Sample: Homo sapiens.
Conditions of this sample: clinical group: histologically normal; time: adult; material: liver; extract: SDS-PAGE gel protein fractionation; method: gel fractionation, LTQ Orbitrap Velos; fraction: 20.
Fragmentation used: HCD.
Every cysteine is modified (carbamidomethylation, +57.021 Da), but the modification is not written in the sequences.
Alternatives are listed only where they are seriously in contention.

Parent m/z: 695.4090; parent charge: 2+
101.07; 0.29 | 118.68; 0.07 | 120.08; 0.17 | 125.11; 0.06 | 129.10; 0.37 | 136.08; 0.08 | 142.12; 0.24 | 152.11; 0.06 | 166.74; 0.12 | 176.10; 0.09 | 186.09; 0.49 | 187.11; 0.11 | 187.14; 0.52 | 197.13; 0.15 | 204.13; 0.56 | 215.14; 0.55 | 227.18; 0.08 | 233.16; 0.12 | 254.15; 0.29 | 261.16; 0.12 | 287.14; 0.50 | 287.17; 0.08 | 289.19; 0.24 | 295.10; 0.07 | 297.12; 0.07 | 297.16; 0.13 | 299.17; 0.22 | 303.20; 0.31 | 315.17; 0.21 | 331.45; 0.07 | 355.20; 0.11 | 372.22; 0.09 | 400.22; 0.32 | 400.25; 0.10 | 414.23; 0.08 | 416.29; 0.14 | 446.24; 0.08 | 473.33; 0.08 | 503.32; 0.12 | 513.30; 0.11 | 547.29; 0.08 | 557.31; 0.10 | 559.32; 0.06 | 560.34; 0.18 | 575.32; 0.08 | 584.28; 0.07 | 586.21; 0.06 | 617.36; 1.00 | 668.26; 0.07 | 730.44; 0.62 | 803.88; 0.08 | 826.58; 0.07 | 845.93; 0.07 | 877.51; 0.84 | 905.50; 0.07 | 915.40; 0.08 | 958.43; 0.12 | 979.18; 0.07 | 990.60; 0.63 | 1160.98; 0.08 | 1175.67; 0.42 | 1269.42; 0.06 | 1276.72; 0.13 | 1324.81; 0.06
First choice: LTGQLFLGGSIVKG - 99%
Modified residues: none | Molecular formula: C64H108N16O18 | Monoisotopic mass: 1388.8028 Da | Mass error: +0.5 ppm | Organism: Homo sapiens | Observed mass: 1388.803 Da | Order not fixed by the main ion series: G3-Q4, K13-G14
Peaks accounted for: 101.07 -> immonium Q, 120.08 -> immonium F, 186.09 -> int(GQ), 187.11 -> y2-NH3, 187.14 -> a2, 197.13 -> b2-H2O, 204.13 -> y2, 215.14 -> b2, 233.16 -> int(LF-CO), 254.15 -> b3-H2O, 261.16 -> int(LF), 287.14 -> int(TGQ), 299.17 -> int(GQL), 303.20 -> y3, 315.17 -> int(LGGS), 372.22 -> a4, 400.22 -> b4, 416.29 -> y4, 503.32 -> y5, 513.30 -> b5, 560.34 -> y6, 617.36 -> y7, 730.44 -> y8, 877.51 -> y9, 990.60 -> y10, 1175.67 -> y12, 1276.72 -> y13